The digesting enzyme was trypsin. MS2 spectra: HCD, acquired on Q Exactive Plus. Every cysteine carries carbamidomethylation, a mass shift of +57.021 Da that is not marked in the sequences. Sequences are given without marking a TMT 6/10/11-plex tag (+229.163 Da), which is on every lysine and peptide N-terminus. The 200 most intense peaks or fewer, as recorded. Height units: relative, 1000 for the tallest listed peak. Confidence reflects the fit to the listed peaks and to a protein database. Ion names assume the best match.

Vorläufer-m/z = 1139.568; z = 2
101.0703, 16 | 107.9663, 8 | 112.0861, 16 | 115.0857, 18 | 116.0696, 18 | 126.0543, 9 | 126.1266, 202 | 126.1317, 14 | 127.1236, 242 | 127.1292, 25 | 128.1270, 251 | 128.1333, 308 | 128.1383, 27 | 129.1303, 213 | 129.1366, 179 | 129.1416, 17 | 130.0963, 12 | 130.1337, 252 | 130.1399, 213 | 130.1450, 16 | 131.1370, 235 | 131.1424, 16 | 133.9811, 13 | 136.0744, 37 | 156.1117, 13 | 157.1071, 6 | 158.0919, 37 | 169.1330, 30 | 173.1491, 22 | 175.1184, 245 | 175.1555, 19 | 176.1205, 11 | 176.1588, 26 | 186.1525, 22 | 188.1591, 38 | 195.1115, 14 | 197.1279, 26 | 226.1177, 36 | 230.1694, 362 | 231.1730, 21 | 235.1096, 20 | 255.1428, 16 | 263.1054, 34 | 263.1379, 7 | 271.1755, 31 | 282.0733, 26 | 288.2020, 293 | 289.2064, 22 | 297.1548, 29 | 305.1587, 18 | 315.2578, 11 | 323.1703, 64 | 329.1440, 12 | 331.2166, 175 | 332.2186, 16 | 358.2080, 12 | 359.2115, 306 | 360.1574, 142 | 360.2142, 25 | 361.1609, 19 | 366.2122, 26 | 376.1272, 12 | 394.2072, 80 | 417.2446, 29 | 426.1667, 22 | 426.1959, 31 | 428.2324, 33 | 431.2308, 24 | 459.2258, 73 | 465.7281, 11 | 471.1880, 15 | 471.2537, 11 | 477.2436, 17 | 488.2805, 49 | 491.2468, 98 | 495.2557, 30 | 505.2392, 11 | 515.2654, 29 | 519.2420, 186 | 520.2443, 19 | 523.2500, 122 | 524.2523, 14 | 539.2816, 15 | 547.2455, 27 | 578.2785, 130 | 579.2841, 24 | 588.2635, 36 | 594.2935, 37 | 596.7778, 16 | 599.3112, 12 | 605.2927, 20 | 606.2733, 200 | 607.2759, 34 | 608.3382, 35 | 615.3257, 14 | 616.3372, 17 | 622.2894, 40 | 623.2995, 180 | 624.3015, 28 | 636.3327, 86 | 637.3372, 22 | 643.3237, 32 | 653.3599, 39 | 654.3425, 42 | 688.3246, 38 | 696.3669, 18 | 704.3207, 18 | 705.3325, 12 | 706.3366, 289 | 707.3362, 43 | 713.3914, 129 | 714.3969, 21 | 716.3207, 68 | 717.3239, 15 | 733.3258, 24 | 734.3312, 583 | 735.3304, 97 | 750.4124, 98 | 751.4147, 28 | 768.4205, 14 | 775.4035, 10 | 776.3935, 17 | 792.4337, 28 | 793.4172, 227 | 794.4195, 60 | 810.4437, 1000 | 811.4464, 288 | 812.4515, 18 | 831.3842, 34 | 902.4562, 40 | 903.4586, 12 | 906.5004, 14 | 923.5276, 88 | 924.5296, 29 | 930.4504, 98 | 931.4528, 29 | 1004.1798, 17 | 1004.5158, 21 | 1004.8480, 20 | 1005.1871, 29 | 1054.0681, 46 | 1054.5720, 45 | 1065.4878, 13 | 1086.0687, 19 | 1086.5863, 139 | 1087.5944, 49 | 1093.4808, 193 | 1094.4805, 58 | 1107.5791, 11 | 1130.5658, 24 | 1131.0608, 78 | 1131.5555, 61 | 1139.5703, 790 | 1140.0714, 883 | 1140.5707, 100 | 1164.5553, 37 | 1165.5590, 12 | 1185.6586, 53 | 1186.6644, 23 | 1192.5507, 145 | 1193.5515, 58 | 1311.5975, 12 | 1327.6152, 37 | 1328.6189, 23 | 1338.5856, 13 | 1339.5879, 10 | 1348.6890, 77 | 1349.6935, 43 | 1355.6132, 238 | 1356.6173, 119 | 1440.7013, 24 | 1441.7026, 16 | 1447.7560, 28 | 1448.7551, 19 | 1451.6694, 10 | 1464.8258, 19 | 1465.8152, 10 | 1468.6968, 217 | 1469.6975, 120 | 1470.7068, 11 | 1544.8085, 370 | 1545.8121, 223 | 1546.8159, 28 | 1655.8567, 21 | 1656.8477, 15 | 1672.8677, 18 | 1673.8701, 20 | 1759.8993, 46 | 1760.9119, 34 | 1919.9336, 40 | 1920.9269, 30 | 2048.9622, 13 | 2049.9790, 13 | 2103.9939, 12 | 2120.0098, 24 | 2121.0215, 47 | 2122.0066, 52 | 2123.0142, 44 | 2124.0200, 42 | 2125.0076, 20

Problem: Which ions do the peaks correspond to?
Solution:
y1 +R: 175.1184
y2 +L: 288.2020
y3 +E: 417.2446
y4 +A: 488.2805
y5 +Q: 616.3372
y6 +P: 713.3914
y7 +P: 810.4437
y8 +I: 923.5276
y9 +Y: 1086.5863
y10 +V: 1185.6586
y11 +M[+31.9898]: 1348.6890
y12 +V: 1447.7560
y13 +P: 1544.8085
y14 +Q: 1672.8677
y15 +S: 1759.8993
y16 +C: 1919.9336
b1 +E: 359.2115
b2 +C: 519.2420
b3 +S: 606.2733
b4 +Q: 734.3312
b5 +P: 831.3842
b6 +V: 930.4504
b7 +M[+31.9898]: 1093.4808
b8 +V: 1192.5507
b9 +Y: 1355.6132
b10 +I: 1468.6968
y1-H2O: 157.1071
y1-NH3: 158.0919
y2-NH3: 271.1755
y4-NH3: 471.2537
y5-NH3: 599.3112
y6-NH3: 696.3669
y7-H2O: 792.4337
y7-NH3: 793.4172
y8-NH3: 906.5004
b3-H2O: 588.2635
b4-H2O: 716.3207
b9-NH3: 1338.5856
b10-NH3: 1451.6694
a1: 331.2166
a2: 491.2468
a3: 578.2785
a4: 706.3366
a6: 902.4562
a7: 1065.4878
a8: 1164.5553
a9: 1327.6152
a10: 1440.7013
precursor-H2O++: 1130.5658
precursor-NH3++: 1131.0608
precursor++: 1139.5703
internal-PV-CO: 169.1330
internal-PP: 195.1115
internal-PV: 197.1279
internal-QP: 226.1177
internal-VM[+31.9898]-CO: 235.1096
internal-VM[+31.9898]: 263.1054
internal-VY: 263.1379
internal-PQA: 297.1548
internal-PPQ: 323.1703
internal-QAE: 329.1440
internal-PVM[+31.9898]: 360.1574
internal-CSQ: 376.1272
internal-PPQA: 394.2072
internal-M[+31.9898]VY: 426.1667
internal-PQAE: 426.1959
internal-PVM[+31.9898]V: 459.2258
internal-PPQAE: 523.2500
internal-PQAEL: 539.2816
internal-PVM[+31.9898]VY: 622.2894
internal-PPQAEL: 636.3327
Q immonium: 101.0703
R-NH3 immonium: 112.0861
Y immonium: 136.0744
whole tag: 230.1694
tag reporter: 126.1266
tag reporter: 126.1317
tag reporter: 127.1236
tag reporter: 127.1292
tag reporter: 128.1270
tag reporter: 128.1333
tag reporter: 128.1383
tag reporter: 129.1303
tag reporter: 129.1366
tag reporter: 129.1416
tag reporter: 130.1337
tag reporter: 130.1399
tag reporter: 130.1450
tag reporter: 131.1370
tag reporter: 131.1424
y1 M+1: 176.1205
whole tag M+1: 231.1730
y2 M+1: 289.2064
a1 M+1: 332.2186
b1 M+1: 360.2142
internal-PVM[+31.9898] M+1: 361.1609
b2 M+1: 520.2443
internal-PPQAE M+1: 524.2523
a3 M+1: 579.2841
b3 M+1: 607.2759
internal-PPQAEL M+1: 637.3372
a4 M+1: 707.3362
y6 M+1: 714.3969
b4-H2O M+1: 717.3239
b4 M+1: 735.3304
y7-NH3 M+1: 794.4195
y7 M+1: 811.4464
y7 M+2: 812.4515
a6 M+1: 903.4586
y8 M+1: 924.5296
b6 M+1: 931.4528
y9 M+1: 1087.5944
b7 M+1: 1094.4805
precursor-NH3++ M+1: 1131.5555
precursor++ M+1: 1140.0714
precursor++ M+2: 1140.5707
a8 M+1: 1165.5590
y10 M+1: 1186.6644
b8 M+1: 1193.5515
a9 M+1: 1328.6189
b9-NH3 M+1: 1339.5879
y11 M+1: 1349.6935
b9 M+1: 1356.6173
a10 M+1: 1441.7026
y12 M+1: 1448.7551
b10 M+1: 1469.6975
b10 M+2: 1470.7068
y13 M+1: 1545.8121
y13 M+2: 1546.8159
y14 M+1: 1673.8701
y15 M+1: 1760.9119
y16 M+1: 1920.9269

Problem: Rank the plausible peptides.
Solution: ECSQPVM[+31.9898]VYIPPQAELR
How sure: good, 90%

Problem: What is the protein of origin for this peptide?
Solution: Acetyl-CoA carboxylase 1 (Acaca, Q5SWU9), residues 2072 to 2088.